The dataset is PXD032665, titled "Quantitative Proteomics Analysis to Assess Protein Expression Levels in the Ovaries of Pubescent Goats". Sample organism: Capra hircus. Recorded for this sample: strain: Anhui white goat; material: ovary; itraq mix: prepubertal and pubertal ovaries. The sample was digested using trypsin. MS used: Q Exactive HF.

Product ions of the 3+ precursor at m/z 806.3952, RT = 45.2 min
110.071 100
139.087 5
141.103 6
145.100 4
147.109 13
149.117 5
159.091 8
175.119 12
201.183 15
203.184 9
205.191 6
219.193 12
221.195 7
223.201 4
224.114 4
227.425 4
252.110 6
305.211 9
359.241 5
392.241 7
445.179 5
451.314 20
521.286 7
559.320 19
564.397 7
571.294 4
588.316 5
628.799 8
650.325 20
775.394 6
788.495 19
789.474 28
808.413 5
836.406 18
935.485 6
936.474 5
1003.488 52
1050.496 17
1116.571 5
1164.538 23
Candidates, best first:
- [iTRAQ8plex]-SEEWVDNHLPMTDAELAR, 99%
Modified residues: an iTRAQ 8-plex tag on the N-terminus; Calculated mass: 2416.1636 Da; Precursor mass error: +0.1 ppm; Matched intensity: 63%; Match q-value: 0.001; Precursor neutral mass: 2416.164 Da; Residues the ladder does not order: P10-M11, T12-D13, A14-E15, L16-A17
Assignments: 175.119 y1, 359.241 y3, 559.320 y5, 775.394 y7, 1003.488 y9, 1116.571 y10, 392.241 b1, 521.286 b2, 650.325 b3, 836.406 b4, 935.485 b5, 1050.496 b6, 1164.538 b7, 808.413 a4, 224.114 int NH-CO, 252.110 int NH, 110.071 imm H, 159.091 imm W, 305.211 tag ion